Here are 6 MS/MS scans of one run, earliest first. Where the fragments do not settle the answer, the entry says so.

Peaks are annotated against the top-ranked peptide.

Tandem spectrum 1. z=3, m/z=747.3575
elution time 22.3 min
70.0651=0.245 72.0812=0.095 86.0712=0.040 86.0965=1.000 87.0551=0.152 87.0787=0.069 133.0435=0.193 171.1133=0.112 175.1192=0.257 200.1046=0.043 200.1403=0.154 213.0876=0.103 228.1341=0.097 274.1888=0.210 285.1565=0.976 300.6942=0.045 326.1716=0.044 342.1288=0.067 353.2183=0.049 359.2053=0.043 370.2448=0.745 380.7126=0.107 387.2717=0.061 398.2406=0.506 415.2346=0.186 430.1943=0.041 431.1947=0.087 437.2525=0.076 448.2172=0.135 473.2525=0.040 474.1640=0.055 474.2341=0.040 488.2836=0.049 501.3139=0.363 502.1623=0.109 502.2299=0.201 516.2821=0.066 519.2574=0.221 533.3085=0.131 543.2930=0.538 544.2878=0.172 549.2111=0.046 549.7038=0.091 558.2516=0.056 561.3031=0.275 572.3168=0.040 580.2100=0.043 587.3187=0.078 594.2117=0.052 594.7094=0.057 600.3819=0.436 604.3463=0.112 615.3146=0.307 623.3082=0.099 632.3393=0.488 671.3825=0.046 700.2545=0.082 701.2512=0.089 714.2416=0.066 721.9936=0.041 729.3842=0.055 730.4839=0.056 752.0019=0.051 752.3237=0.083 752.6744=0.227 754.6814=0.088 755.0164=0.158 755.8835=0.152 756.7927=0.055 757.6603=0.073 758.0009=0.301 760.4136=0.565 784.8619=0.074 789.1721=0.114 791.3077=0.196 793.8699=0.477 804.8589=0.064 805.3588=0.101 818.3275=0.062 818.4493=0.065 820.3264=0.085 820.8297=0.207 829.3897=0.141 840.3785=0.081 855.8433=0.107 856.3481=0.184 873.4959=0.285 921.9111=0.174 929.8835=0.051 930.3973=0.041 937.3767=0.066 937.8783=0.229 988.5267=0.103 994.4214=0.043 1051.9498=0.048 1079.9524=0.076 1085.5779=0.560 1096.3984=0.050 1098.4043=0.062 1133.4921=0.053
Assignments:
m/z 175.1192: y1 +R
m/z 274.1888: y2 +V
m/z 387.2717: y3 +I
m/z 501.3139: y4 +N
m/z 600.3819: y5 +V
m/z 300.6942: y5++
m/z 760.4136: y6 +C(cam)
m/z 380.7126: y6++
m/z 873.4959: y7 +L
m/z 437.2525: y7++
m/z 988.5267: y8 +D
m/z 1085.5779: y9 +P
m/z 543.2930: y9++
m/z 623.3082: y10++ +C(cam)
m/z 804.8589: y13++ +PE(na)D
m/z 840.3785: y14++ +A
m/z 921.9111: y15++ +Y
m/z 171.1133: b2 +IG
m/z 285.1565: b3 +N
m/z 398.2406: b4 +I
m/z 561.3031: b5 +Y
m/z 632.3393: b6 +A
m/z 370.2448: y3-NH3
m/z 615.3146: b6-NH3
m/z 533.3085: a5
m/z 604.3463: a6
m/z 200.1403: internal NI-CO
m/z 213.0876: internal PD
m/z 228.1341: internal NI
m/z 326.1716: internal PDL
m/z 448.2172: internal GNIY
m/z 70.0651: Imm-P
m/z 72.0812: Imm-V
m/z 86.0965: Imm-L/I
m/z 87.0551: Imm-N
m/z 133.0435: Imm-C(cam)
m/z 805.3588: y13++ M+1
Suggested sequence: IGNIYAPEDC(cam)PDLC(cam)VNIVR, carrying a sodium ion in place of a proton (+21.982 Da) at an undetermined site - strong
Neutral mass: 2239.051 Da

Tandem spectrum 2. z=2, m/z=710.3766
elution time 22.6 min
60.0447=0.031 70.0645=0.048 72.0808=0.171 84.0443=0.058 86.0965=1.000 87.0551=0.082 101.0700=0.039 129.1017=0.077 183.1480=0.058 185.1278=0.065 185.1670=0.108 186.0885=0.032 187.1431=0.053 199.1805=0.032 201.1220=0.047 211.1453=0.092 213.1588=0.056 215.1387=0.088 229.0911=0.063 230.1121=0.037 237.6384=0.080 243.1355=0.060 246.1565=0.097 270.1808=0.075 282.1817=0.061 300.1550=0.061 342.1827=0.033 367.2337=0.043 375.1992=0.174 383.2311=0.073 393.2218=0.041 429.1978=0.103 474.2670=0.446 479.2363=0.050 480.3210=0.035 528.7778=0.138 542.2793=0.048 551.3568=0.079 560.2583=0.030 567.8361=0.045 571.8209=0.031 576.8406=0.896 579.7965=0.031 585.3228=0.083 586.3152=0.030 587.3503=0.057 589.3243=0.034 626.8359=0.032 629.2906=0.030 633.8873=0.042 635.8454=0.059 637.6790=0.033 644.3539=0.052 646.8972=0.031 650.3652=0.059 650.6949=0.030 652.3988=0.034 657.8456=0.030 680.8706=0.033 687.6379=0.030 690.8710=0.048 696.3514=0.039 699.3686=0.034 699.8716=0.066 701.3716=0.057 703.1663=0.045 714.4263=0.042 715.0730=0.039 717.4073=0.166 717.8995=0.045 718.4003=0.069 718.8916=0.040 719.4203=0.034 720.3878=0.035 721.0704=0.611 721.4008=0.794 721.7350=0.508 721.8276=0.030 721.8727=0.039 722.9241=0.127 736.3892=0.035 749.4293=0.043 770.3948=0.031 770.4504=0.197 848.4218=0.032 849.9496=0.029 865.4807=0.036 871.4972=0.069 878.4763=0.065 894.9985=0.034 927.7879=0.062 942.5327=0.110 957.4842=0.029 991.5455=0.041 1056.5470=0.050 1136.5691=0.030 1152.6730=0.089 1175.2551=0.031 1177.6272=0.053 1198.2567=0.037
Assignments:
m/z 246.1565: y2 +AR
m/z 393.2218: y3 +F
m/z 650.3652: y6 +ASV
m/z 749.4293: y7 +V
m/z 878.4763: y8 +E
m/z 991.5455: y9 +L
m/z 1177.6272: y11 +GQ(deam)
m/z 589.3243: y11++
m/z 243.1355: b2 +IE
m/z 300.1550: b3 +G
m/z 429.1978: b4 +Q(deam)
m/z 542.2793: b5 +L
m/z 770.3948: b7 +EV
m/z 215.1387: a2
m/z 701.3716: p-H2O++
m/z 60.0447: Imm-S
m/z 72.0808: Imm-V
m/z 84.0443: Imm-E-H2O
m/z 86.0965: Imm-L/I
Suggested sequence: IEGQ(deam)LEVASVFAR - weak
Neutral mass: 1418.739 Da

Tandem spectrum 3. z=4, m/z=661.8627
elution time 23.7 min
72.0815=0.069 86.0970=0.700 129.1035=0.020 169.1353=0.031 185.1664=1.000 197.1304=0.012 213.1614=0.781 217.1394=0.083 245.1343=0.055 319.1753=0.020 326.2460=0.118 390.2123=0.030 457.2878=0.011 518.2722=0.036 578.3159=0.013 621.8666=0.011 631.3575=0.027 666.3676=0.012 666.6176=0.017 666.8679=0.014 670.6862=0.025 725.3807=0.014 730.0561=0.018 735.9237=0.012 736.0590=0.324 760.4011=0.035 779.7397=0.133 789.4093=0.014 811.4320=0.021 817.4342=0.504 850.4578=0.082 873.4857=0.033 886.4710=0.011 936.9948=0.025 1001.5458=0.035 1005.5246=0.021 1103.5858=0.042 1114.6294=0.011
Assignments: none made
Suggested sequence: none found
Neutral mass: 2643.422 Da

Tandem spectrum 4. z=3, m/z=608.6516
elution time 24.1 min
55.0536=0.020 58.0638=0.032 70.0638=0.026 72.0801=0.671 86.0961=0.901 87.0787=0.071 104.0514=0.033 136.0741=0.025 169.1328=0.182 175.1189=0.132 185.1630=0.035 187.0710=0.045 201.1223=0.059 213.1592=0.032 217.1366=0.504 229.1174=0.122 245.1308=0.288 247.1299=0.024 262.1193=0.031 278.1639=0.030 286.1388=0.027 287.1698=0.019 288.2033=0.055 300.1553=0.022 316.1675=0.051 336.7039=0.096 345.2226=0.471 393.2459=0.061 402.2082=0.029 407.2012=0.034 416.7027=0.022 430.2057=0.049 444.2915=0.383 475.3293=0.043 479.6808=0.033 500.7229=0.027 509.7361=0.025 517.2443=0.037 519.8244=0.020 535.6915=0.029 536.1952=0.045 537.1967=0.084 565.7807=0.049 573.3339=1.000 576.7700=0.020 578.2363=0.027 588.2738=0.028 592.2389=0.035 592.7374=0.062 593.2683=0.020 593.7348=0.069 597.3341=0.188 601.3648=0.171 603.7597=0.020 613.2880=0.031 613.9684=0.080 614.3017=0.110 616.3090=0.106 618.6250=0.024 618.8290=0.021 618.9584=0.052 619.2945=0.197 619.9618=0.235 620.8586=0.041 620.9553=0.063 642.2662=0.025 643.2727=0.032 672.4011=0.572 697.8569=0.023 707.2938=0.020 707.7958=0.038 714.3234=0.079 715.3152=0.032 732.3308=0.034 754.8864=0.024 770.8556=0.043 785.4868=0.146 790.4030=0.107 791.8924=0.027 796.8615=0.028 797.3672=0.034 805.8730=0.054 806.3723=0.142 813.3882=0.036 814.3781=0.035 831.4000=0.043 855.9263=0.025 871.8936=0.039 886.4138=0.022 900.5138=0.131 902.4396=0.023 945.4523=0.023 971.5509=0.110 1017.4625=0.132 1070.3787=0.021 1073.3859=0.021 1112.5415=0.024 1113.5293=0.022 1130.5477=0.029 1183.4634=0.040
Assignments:
m/z 175.1189: y1 +R
m/z 288.2033: y2 +I
m/z 345.2226: y3 +G
m/z 444.2915: y4 +V
m/z 573.3339: y5 +E
m/z 287.1698: y5++
m/z 672.4011: y6 +V
m/z 336.7039: y6++
m/z 785.4868: y7 +L
m/z 393.2459: y7++
m/z 618.8290: y12++
m/z 697.8569: y14++ +SA
m/z 754.8864: y15++ +N
m/z 790.4030: y16++ +A
m/z 855.9263: y17++ +M
m/z 245.1308: b2 +LM
m/z 316.1675: b3 +A
m/z 430.2057: b4 +N
m/z 517.2443: b5 +S
m/z 588.2738: b6 +A
m/z 732.3308: b8 +GS
m/z 831.4000: b9 +V
m/z 902.4396: b10 +A
m/z 278.1639: y5-H2O++
m/z 714.3234: b8-H2O
m/z 813.3882: b9-H2O
m/z 814.3781: b9-NH3
m/z 217.1366: a2
m/z 185.1630: internal LV-CO
m/z 201.1223: internal VE-CO
m/z 213.1592: internal LV
m/z 229.1174: internal VE
m/z 286.1388: internal EVG
m/z 72.0801: Imm-V
m/z 86.0961: Imm-L/I
m/z 104.0514: Imm-M
Suggested sequence: LMANSAGSVADLVEVGIR plus a sodium ion in place of a proton (+21.982 Da), site not determined - strong
Neutral mass: 1822.933 Da

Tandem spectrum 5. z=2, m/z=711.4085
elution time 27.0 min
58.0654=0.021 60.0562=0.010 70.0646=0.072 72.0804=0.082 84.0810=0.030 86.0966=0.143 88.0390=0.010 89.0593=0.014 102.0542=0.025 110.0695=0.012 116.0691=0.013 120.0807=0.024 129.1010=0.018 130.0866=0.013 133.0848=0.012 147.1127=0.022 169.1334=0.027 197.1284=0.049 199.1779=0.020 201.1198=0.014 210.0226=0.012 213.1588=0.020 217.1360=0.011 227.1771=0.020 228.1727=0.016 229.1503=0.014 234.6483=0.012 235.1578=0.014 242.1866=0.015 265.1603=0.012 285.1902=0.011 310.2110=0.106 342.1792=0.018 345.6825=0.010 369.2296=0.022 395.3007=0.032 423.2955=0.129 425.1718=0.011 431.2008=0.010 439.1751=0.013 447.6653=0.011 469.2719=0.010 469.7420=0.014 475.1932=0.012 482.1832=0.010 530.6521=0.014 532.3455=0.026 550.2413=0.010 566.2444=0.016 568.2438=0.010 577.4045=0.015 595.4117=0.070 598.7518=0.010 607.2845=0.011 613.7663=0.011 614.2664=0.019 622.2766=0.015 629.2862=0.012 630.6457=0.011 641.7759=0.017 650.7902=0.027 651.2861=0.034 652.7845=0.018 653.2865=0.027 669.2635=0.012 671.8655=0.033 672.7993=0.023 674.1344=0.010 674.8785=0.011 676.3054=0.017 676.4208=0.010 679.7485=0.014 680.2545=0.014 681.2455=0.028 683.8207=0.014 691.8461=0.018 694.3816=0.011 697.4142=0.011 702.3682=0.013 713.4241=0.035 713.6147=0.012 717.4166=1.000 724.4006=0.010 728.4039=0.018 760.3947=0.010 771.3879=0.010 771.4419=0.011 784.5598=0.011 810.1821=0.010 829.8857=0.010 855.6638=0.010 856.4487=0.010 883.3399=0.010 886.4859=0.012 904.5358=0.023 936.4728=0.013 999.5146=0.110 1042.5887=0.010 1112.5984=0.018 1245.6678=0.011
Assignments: none made
Suggested sequence: unassigned
Neutral mass: 1420.802 Da

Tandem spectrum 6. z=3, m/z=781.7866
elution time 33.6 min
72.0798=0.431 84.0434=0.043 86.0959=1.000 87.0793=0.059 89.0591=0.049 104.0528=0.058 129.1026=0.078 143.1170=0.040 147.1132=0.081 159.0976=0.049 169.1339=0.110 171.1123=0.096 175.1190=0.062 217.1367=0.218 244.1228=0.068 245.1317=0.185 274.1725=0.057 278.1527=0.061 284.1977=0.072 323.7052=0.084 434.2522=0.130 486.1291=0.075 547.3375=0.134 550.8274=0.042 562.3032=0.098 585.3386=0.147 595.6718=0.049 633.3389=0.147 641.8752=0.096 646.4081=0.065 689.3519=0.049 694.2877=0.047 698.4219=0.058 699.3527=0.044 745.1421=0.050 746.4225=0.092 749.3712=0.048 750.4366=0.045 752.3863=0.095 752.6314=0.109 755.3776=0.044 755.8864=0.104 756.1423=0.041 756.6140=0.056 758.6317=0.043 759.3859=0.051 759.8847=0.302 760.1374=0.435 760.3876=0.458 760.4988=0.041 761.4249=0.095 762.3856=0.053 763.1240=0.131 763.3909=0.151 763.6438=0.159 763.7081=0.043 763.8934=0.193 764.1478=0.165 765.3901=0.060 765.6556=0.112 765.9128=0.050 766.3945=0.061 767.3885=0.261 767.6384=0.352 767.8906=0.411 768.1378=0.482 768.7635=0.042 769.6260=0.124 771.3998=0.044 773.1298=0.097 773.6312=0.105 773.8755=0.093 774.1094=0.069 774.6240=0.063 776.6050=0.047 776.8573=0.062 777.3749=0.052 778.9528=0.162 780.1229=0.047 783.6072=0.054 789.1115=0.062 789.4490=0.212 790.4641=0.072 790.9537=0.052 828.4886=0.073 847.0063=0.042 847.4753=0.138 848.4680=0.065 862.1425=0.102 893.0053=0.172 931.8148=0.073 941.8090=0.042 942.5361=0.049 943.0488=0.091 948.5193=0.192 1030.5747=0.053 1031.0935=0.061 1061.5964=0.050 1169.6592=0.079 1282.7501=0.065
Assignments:
m/z 147.1132: y1 +K
m/z 278.1527: y2 +M
m/z 562.3032: y5 +NVA
m/z 633.3389: y6 +A
m/z 746.4225: y7 +I
m/z 847.4753: y8 +T
m/z 948.5193: y9 +T
m/z 1061.5964: y10 +I
m/z 1030.5747: y19++
m/z 171.1123: b2 +AV
m/z 284.1977: b3 +I
m/z 1169.6592: b11
m/z 585.3386: b11++
m/z 1282.7501: b12 +L
m/z 641.8752: b12++
m/z 698.4219: b13++ +I
m/z 129.1026: y1-H2O
m/z 790.4641: b15-H2O++
m/z 790.9537: b15-NH3++
m/z 847.0063: b16-H2O++
m/z 143.1170: a2
m/z 72.0798: Imm-V
m/z 84.0434: Imm-E-H2O
m/z 86.0959: Imm-L/I
m/z 104.0528: Imm-M
Suggested sequence: AVIFETRPALALITTIANVAMK - very strong
Theoretical neutral mass: 2342.3396 Da
Mass error: -0.7 ppm
Cleavages seen: 11 of 21
Neutral mass: 2342.338 Da
Order not shown by the fragments: A1-V2, F4-A11, N18-A20

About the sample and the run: Digestion of the proteins employed trypsin. Fragmented by CID.